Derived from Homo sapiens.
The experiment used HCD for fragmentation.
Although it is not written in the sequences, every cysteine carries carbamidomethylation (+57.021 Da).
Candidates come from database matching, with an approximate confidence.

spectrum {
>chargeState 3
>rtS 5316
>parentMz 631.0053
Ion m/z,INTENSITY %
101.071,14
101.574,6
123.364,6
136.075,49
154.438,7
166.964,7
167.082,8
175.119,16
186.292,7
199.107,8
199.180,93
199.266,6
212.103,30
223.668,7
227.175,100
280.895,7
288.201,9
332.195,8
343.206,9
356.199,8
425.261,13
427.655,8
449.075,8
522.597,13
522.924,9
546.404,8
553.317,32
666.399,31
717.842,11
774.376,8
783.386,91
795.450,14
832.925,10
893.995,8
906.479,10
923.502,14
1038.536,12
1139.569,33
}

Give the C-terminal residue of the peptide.
Residue: arginine (R).

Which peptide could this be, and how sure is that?
* LLVPNNTTDQELQHIR: firm, 99%

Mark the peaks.
101.071 is imm. Q, 175.119 is y1, 199.180 is a2, 212.103 is internal PN, 227.175 is b2, 288.201 is y2, 425.261 is y3, 553.317 is y4, 666.399 is y5, 774.376 is y13-H2O++, 783.386 is y13++, 795.450 is y6, 832.925 is y14++, 906.479 is y7-NH3, 923.502 is y7, 1038.536 is y8, 1139.569 is y9

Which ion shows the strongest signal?
m/z 227.175: b2, the first 2 residues (LL), charge 1+.

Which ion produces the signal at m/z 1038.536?
That's y8 at m/z 1038.536, in other words the last 8 residues (DQELQHIR), charge 1+.

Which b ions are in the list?
b2.